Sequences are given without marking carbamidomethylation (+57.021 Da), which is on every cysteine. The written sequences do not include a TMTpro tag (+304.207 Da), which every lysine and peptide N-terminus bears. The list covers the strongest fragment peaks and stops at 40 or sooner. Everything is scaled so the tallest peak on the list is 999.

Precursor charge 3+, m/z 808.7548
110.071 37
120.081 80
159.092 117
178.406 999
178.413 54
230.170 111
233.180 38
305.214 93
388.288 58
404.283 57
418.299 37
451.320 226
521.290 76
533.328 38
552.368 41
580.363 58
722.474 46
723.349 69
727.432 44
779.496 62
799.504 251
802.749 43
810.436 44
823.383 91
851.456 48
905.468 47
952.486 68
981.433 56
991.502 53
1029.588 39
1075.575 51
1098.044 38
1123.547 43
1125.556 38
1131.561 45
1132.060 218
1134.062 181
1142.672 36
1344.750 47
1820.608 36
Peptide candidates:
#1 TDSDEEVAMLLDTVQK with a sodium ion in place of a proton (+21.982 Da); the site is not settled (0.90)
Protein match: Condensin-2 complex subunit G2 (NCAPG2, Q86XI2)
Residues: 941-956
Protein's organism: Homo sapiens
Measured neutral mass: 2423.243 Da
Fragment ions:
110.071 37 n/a
120.081 80 n/a
159.092 117 n/a
178.406 999 n/a
178.413 54 n/a
230.170 111 n/a
233.180 38 n/a
305.214 93 tag ion
388.288 58 n/a
404.283 57 n/a
418.299 37 n/a
451.320 226 y1
521.290 76 b2
533.328 38 n/a
552.368 41 n/a
580.363 58 n/a
722.474 46 n/a
723.349 69 b4
727.432 44 n/a
779.496 62 y4
799.504 251 n/a
802.749 43 parent-H2O^3
810.436 44 n/a
823.383 91 n/a
851.456 48 y12^2
905.468 47 n/a
952.486 68 y14^2
981.433 56 b6
991.502 53 n/a
1029.588 39 y6
1075.575 51 n/a
1098.044 38 n/a
1123.547 43 n/a
1125.556 38 n/a
1131.561 45 n/a
1132.060 218 n/a
1134.062 181 n/a
1142.672 36 y7
1344.750 47 y9
1820.608 36 n/a

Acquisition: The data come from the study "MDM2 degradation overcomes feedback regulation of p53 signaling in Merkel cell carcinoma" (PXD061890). The material is from Homo sapiens. The digesting enzyme was trypsin. The spectra come from Orbitrap Fusion Lumos, and fragmentation was by HCD.